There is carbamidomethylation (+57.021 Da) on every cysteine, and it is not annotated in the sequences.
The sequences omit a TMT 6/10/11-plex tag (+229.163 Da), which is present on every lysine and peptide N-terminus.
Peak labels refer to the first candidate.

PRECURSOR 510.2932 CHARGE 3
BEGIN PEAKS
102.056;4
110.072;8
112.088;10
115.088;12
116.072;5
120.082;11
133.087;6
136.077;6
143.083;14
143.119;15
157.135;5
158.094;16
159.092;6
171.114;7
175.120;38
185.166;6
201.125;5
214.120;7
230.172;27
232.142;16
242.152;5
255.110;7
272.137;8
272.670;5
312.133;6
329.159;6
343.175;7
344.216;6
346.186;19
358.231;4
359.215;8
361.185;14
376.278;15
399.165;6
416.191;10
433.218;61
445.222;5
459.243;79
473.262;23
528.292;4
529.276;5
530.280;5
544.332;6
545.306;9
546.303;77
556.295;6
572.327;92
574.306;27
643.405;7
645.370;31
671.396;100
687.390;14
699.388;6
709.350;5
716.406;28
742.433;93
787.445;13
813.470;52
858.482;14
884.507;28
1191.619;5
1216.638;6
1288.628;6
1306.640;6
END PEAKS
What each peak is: {"112.088": "imm(R-NH3)", "115.088": "internal AA-CO", "143.083": "internal AA", "143.119": "internal VA-CO", "158.094": "y(1)-NH3", "171.114": "internal VA", "175.120": "y(1)", "201.125": "internal LS", "214.120": "internal AAA", "230.172": "intact tag", "242.152": "internal VAA", "272.137": "y(2)-NH3", "329.159": "y(3)-NH3", "344.216": "b(1)", "346.186": "y(3)", "416.191": "y(4)-NH3", "433.218": "y(4)", "459.243": "b(2)", "528.292": "y(5)-H2O", "529.276": "y(5)-NH3", "544.332": "a(3)", "546.303": "y(5)", "572.327": "b(3)", "643.405": "a(4)", "645.370": "y(6)", "671.396": "b(4)", "699.388": "y(7)-NH3", "716.406": "y(7)", "742.433": "b(5)", "787.445": "y(8)", "813.470": "b(6)", "858.482": "y(9)", "884.507": "b(7)"}
Peptide call: NDLVAAAVLSGNR - 0.99
Molecular formula: C62[13C]4H114N19[15N]O21
Calculated mass: 1527.8572 Da
Intensity explained: 77%
Precursor neutral mass: 1527.858 Da
Order taken from the database: G11-N12

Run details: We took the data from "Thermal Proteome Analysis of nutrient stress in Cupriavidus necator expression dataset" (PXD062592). Organism(s): Cupriavidus necator H16. Sample details: strain: H16; material: cells. Proteins were digested with trypsin. These spectra were measured on Q Exactive. Multiply charged fragments may be listed at their singly charged m/z, since the data were charge-deconvoluted.